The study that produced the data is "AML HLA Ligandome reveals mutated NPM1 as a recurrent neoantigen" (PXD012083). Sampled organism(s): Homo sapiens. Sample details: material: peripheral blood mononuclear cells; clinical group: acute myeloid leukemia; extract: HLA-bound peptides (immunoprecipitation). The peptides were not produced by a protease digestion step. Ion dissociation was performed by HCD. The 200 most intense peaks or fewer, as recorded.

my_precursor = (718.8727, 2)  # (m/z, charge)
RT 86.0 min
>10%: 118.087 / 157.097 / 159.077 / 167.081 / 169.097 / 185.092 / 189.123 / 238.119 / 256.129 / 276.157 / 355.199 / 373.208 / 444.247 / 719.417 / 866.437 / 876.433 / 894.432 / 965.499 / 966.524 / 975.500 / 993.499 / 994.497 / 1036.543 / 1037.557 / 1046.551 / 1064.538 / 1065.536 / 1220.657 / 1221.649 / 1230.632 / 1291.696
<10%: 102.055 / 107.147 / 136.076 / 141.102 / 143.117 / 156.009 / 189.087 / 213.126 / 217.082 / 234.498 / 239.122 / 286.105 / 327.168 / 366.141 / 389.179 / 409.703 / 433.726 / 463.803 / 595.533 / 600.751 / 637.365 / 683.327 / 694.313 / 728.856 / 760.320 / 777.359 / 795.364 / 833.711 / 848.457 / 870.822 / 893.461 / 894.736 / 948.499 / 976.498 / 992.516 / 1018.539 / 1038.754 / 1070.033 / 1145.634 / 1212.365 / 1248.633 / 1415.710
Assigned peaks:
a1	102.055
y1	118.087
int AP-28	141.102
int PS-28	157.097
int SA	159.077
int PS-18	167.081
int AP	169.097
int PS	185.092
a2	189.087
y2	189.123
b2	217.082
int APS-18	238.119
int APS-18 iso1	239.122
int APS	256.129
y3	276.157
b3-18	286.105
int APSA	327.168
y4-18	355.199
y4	373.208
b7-18^2	389.179
y5	444.247
b6	694.313
b7-18	777.359
b7	795.364
a8	866.437
b8-18	876.433
b8	894.432
a9	965.499
b9-18	975.500
b9-18 iso1	976.498
b9	993.499
b9 iso1	994.497
a10	1036.543
b10	1064.538
b10 iso1	1065.536
y12	1220.657
b12	1248.633
Candidates:
* ESSFSRTVVAPSAV - near certain, 99%
Modifications: none
Calculated monoisotopic mass: 1435.7307 Da
Matched intensity: 74%
Backbone bonds with an ion: 9 of 13
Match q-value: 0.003
Protein: NADH dehydrogenase [ubiquinone] 1 beta subcomplex subunit 11, mitochondrial (NDUFB11, Q9NX14)
Location: 30-43
Residues whose order the peaks leave open: E1-S2, S3-R6